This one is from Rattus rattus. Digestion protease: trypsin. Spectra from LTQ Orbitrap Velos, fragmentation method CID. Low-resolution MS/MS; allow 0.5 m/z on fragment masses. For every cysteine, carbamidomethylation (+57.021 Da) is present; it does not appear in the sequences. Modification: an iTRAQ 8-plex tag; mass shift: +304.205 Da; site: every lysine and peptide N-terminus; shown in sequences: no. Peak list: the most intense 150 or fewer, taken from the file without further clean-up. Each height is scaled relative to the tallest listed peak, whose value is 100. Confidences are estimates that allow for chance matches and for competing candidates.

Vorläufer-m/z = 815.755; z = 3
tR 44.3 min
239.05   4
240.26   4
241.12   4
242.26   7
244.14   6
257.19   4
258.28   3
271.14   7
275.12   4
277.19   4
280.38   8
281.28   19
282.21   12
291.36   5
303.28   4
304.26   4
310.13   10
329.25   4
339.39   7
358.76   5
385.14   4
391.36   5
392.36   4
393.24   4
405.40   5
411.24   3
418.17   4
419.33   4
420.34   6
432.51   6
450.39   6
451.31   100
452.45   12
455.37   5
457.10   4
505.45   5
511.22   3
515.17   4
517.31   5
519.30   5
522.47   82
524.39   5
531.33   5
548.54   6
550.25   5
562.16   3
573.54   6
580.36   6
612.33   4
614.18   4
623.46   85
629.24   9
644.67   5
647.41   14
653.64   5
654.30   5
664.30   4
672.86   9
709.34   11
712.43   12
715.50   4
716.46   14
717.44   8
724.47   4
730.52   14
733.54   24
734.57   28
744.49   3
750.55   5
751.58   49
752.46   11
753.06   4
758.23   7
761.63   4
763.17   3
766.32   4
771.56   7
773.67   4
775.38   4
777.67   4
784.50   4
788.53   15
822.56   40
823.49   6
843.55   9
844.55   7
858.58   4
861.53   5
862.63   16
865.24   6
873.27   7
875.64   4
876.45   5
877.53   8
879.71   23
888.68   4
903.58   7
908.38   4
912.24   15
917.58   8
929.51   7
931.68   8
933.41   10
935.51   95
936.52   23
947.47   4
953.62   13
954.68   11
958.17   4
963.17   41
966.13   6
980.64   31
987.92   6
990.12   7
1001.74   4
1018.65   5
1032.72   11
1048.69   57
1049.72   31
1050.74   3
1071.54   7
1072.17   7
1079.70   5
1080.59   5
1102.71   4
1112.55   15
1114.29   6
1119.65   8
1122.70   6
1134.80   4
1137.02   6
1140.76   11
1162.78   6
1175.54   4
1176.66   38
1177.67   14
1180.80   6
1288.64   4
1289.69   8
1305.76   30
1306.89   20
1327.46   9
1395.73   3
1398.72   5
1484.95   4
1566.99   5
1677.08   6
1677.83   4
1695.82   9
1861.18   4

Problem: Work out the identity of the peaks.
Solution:
  451.31 y1
  522.47 y2
  623.46 y3
  751.58 y4
  879.71 y5
  980.64 y6
  1140.76 y7
  933.41 y13 2+
  420.34 b1
  580.36 b2
  709.34 b3
  822.56 b4
  935.51 b5
  1048.69 b6
  1176.66 b7
  1305.76 b8
  912.24 b12 2+
  505.45 y2-NH3
  734.57 y4-NH3
  862.63 y5-NH3
  917.58 b5-H2O
  953.62 b13-H2O 2+
  733.54 b9 2+ or y4-H2O
  452.45 y1 isotope
  752.46 y4 isotope
  823.49 b4 isotope
  936.52 b5 isotope
  1049.72 b6 isotope
  1177.67 b7 isotope
  1306.89 b8 isotope

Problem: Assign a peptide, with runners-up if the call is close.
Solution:
1) DCELLLQECTQQTAK - 0.99

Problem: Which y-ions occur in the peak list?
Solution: y1, y2, y3, y4, y5, y6, y7 and y13.

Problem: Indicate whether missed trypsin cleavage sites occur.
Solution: It has none.

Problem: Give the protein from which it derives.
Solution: SEC14-like protein 2 (Sec14l2, Q99MS0, Rattus norvegicus), residues 127 to 141.